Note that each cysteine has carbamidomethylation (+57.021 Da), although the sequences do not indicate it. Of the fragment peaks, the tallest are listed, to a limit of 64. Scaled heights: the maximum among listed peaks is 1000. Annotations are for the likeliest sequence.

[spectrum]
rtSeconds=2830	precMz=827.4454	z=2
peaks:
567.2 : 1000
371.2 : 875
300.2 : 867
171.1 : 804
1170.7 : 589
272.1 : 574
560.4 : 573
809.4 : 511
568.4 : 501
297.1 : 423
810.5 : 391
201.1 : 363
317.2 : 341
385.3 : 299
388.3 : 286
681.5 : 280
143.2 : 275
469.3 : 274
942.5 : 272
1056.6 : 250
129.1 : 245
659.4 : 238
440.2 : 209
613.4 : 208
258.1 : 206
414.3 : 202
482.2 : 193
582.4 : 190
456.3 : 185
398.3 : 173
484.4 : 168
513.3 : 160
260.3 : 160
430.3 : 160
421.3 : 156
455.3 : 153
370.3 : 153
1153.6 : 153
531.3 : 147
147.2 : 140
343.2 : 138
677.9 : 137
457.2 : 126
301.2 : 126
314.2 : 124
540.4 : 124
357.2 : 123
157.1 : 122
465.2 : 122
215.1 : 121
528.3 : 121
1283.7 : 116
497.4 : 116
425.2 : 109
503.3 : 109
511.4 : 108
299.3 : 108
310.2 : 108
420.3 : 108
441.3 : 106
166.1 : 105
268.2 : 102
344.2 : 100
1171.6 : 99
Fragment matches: 147.2 = y1 | 260.3 = y2 | 388.3 = y3 | 503.3 = y4 | 560.4 = y5 | 659.4 = y6 | 414.3 = y8^2 | 942.5 = y9 | 1056.6 = y10 | 1170.7 = y11 | 1283.7 = y12 | 677.9 = y13^2 | 171.1 = b2 | 300.2 = b3 | 371.2 = b4 | 484.4 = b5 | 129.1 = y1-H2O | 370.3 = y3-H2O | 1153.6 = y11-NH3 | 809.4 = b8-H2O | 143.2 = a2 | 272.1 = a3 | 343.2 = a4 | 456.3 = a5 | 1171.6 = y11+i
Best match: VAEAINNDPAVGDKLK (almost certain, 99%)
Observed mass: 1652.876 Da

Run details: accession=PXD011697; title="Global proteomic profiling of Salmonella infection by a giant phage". Species sampled: Salmonella phage SPN3US. Sample details: material: cells; medium: M9CA medium with glucose. The digestion used trypsin. For these measurements the instrument was Orbitrap Fusion Lumos. MS2 resolution: low (0.5 m/z tolerance).